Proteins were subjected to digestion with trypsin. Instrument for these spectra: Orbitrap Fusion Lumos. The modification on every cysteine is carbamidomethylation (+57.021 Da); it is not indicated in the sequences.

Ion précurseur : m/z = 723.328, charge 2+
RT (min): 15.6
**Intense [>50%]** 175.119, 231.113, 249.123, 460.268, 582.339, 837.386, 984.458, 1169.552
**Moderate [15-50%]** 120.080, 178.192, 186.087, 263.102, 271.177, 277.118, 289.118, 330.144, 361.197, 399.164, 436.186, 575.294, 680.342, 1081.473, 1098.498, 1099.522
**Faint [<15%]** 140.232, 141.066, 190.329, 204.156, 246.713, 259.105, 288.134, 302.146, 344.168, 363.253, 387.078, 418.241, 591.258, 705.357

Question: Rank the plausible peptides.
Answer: EFANFDFDVWR [99%]

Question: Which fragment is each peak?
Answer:
mz,ion
120.080,F immonium
175.119,y1
186.087,int AN
249.123,a2
259.105,b2-H2O
263.102,int FD
277.118,b2
330.144,b3-H2O
344.168,y2-NH3
361.197,y2
460.268,y3
575.294,y4
591.258,b5-H2O
837.386,y6
984.458,y7
1081.473,y8-NH3
1098.498,y8

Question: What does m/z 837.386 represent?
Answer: That's y6 at m/z 837.386, in other words the last 6 residues (DFDVWR), charge 1+.

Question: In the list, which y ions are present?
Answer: y1, y2, y3, y4, y6, y7 and y8.

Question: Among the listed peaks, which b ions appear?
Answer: b2.

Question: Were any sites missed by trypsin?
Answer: None present.